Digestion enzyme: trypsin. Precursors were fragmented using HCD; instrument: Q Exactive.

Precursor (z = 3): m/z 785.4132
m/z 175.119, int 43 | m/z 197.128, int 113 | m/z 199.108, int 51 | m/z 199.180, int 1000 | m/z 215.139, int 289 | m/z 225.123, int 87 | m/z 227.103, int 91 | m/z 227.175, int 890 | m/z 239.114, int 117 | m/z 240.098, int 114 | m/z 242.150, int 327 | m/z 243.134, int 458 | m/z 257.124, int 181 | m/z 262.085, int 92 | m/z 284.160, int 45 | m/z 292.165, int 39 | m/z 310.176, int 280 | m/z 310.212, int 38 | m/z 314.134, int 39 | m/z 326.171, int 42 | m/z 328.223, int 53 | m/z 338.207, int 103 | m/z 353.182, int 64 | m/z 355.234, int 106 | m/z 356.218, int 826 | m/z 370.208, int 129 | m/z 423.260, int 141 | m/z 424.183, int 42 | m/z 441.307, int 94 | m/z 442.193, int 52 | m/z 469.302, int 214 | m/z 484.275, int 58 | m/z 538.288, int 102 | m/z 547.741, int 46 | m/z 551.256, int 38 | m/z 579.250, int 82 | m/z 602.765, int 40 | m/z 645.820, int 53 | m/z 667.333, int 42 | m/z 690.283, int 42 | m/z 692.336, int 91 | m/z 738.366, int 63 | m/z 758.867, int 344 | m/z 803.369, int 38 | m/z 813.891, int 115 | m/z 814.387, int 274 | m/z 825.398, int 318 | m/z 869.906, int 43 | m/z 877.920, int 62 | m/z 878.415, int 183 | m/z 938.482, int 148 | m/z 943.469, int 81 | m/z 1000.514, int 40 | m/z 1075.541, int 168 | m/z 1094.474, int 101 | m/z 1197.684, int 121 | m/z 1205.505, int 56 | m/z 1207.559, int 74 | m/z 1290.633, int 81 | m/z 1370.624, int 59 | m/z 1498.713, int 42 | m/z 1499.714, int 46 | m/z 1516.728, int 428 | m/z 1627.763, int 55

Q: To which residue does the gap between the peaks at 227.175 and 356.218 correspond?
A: The distance between the peaks is 129.043, which fits the residue mass of glutamate (E), 129.043.

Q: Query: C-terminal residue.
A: Lysine, written K.

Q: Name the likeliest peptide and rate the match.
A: ILEILQQPESQHISAEDLYK
Probability correct: 99%

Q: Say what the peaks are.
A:
- internal PE-CO, 199.108
- a(2), 199.180
- internal LE-CO, 215.139
- internal LE-H2O, 225.123
- internal PE, 227.103
- b(2), 227.175
- internal LQ, 242.150
- internal LE, 243.134
- internal QQ, 257.124
- y(2)-H2O, 292.165
- y(2), 310.176
- internal PES, 314.134
- a(3), 328.223
- b(3)-H2O, 338.207
- internal ILQ, 355.234
- b(3), 356.218
- internal LQQ, 370.208
- y(3), 423.260
- a(4), 441.307
- internal QPES, 442.193
- b(4), 469.302
- internal EILQ, 484.275
- y(4), 538.288
- internal PESQH, 579.250
- y(11) 2+, 645.820
- y(5), 667.333
- internal PESQHI, 692.336
- y(6), 738.366
- y(13) 2+, 758.867
- y(14)-H2O 2+, 813.891
- y(14)-NH3 2+, 814.387
- y(7), 825.398
- y(15)-H2O 2+, 877.920
- y(15)-NH3 2+, 878.415
- y(8), 938.482
- y(16) 2+, 943.469
- y(9), 1075.541
- y(11), 1290.633
- y(13)-H2O, 1498.713
- y(13)-NH3, 1499.714
- y(13), 1516.728
- y(14)-NH3, 1627.763

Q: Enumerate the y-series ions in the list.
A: y2, y3, y4, y5, y6, y7, y8, y9, y11, y13 and y16.

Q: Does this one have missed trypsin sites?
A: None.

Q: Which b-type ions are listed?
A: b2, b3 and b4.